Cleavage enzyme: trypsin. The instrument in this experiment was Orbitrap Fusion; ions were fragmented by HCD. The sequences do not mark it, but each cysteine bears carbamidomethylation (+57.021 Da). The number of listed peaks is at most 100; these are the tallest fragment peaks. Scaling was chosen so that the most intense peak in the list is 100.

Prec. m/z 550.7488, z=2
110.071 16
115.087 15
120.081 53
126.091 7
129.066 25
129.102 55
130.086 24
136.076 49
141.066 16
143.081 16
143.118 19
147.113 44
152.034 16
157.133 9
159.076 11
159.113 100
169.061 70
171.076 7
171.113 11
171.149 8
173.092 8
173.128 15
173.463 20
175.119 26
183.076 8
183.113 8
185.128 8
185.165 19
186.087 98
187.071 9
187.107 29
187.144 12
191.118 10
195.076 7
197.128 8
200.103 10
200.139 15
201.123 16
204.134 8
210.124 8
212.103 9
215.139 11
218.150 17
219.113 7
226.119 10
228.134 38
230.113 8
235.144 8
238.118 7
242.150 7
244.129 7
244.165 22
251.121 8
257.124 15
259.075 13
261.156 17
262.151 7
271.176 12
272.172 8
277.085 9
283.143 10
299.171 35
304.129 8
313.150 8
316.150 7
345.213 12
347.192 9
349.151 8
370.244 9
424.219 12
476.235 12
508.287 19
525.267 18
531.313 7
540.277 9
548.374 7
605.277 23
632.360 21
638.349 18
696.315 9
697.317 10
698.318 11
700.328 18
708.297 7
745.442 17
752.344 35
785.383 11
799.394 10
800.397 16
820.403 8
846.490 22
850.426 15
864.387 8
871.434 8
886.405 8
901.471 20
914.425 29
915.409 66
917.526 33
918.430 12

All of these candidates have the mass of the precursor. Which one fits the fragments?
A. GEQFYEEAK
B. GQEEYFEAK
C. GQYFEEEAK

Which one? C, GQYFEEEAK.

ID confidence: secure, 99%
Interpreted peaks: 186.09 -> b(2); 169.06 -> b(2)-NH3; 915.41 -> y(7); 129.10 -> y(1)-H2O; 120.08 -> imm. F; 136.08 -> imm. Y; 147.11 -> y(1); 752.34 -> y(6); 130.09 -> y(1)-NH3; 605.28 -> y(5); 218.15 -> y(2); 201.12 -> y(2)-NH3; 200.14 -> y(2)-H2O; 476.24 -> y(4); 347.19 -> y(3); 349.15 -> b(3)
Probably mixed in: SVEM[+15.9949]LTYNK, charge 2, m/z 550.77; its peaks: 187.11 -> b(2); 261.16 -> y(2); 316.15 -> b(3); 424.22 -> y(3); 525.27 -> y(4); 638.35 -> y(5); 785.38 -> y(6); 914.43 -> y(7)